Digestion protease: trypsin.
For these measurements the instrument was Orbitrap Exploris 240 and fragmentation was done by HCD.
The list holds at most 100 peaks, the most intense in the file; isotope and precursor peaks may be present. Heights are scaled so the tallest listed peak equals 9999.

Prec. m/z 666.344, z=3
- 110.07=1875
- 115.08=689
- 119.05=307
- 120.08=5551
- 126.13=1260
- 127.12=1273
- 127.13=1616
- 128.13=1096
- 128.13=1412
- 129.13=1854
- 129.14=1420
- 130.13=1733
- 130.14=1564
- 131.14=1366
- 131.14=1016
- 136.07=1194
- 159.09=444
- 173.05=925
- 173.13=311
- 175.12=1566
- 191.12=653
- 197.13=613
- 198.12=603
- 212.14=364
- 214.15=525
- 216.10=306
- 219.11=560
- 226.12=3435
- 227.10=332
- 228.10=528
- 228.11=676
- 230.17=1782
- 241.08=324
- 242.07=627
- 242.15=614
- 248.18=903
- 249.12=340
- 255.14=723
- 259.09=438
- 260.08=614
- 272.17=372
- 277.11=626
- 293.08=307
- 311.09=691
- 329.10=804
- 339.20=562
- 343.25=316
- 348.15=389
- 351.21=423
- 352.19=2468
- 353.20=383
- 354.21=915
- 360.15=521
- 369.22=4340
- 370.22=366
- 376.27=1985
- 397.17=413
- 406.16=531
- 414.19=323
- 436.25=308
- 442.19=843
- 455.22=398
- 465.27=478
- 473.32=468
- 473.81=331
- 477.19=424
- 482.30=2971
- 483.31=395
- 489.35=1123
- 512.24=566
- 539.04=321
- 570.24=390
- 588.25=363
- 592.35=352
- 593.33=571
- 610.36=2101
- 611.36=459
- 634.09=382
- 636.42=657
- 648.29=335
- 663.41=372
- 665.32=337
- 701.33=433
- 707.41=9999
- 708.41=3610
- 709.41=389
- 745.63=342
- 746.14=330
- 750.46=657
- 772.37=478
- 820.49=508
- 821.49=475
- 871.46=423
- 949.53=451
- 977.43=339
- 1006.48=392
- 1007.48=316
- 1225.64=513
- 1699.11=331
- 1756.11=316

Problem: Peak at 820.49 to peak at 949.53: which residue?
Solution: Here the gap is 129.04, a match for glutamate (E) with its residue mass of 129.04.

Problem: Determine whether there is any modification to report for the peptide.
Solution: Negative.

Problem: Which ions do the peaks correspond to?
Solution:
120.08	Imm-F
126.13	tag reporter
127.12	tag reporter
127.13	tag reporter
128.13	tag reporter
128.13	tag reporter
129.13	tag reporter
129.14	tag reporter
130.13	tag reporter
130.14	tag reporter
131.14	tag reporter
131.14	tag reporter
173.05	b2
175.12	y1
191.12	int AF-CO
198.12	int PQ-CO
214.15	int IQ-CO
219.11	int AF
226.12	int PQ
241.08	int EE-H2O
242.07	b3-H2O
242.15	int IQ
249.12	int FE-CO
255.14	y2-NH3
259.09	int EE
260.08	b3
272.17	y2
277.11	int FE
329.10	b4-H2O
339.20	int IPQ
348.15	int AFE
351.21	y3-H2O
352.19	y3-NH3
353.20	y3-NH3 M+1
354.21	y6²⁺
369.22	y3
370.22	y3 M+1
406.16	int FEE
436.25	int PQLP
442.19	b5-H2O
465.27	y4-NH3
477.19	int AFEE
482.30	y4
483.31	y4 M+1
570.24	b6-H2O
588.25	b6
593.33	y5-NH3
610.36	y5
611.36	y5 M+1
701.33	b7
707.41	y6
708.41	y6 M+1
709.41	y6 M+2
772.37	b8
820.49	y7
821.49	y7 M+1
949.53	y8
1225.64	y10

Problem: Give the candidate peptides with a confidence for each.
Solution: DGSSIQIAFEEIPQLPPR [90%]

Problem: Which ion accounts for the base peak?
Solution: Peak at m/z 707.41, assigned y6: the last 6 residues (PQLPPR), charge 1+.